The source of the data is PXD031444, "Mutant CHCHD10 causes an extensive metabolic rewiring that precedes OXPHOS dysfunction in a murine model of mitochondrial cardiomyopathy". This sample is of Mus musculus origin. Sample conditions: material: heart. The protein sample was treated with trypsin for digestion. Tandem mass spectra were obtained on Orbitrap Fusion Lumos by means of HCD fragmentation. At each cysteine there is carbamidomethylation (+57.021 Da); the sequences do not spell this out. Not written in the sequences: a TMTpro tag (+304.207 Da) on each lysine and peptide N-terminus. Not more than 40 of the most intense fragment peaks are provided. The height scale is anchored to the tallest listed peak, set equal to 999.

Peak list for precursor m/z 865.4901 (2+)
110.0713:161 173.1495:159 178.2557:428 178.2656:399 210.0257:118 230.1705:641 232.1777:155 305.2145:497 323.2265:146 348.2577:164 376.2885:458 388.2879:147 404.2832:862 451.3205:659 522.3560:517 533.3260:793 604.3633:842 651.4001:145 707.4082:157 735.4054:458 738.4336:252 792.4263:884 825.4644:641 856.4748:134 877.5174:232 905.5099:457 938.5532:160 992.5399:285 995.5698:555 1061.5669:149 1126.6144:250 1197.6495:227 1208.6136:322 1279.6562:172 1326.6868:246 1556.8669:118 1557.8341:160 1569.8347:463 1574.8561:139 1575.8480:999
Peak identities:
451.3205	y1 +K
522.3560	y2 +A
651.4001	y3 +E
738.4336	y4 +S
825.4644	y5 +S
938.5532	y6 +I
995.5698	y7 +G
1126.6144	y8 +M
1197.6495	y9 +A
1326.6868	y10 +E
404.2832	b1 +V
533.3260	b2 +E
604.3633	b3 +A
735.4054	b4 +M
792.4263	b5 +G
905.5099	b6 +I
992.5399	b7 +S
1208.6136	b9 +SE
1279.6562	b10 +A
1061.5669	b8-H2O
376.2885	a1
707.4082	a4
877.5174	a6
856.4748	parent-H2O++
305.2145	whole tag
Sequence: VEAMGISSEAK
Reliability: 0.99
Also possible: none found
Modifications: only the fixed ones; Molecular formula: C62[13C]14H130N14[15N]4O24S; Error: +4.6 ppm; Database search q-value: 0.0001; Protein match: Titin (Ttn, A2ASS6); Protein positions: 13789-13799; Species: Mus musculus; Precursor neutral mass: 1728.966 Da; Residues the ladder does not order: none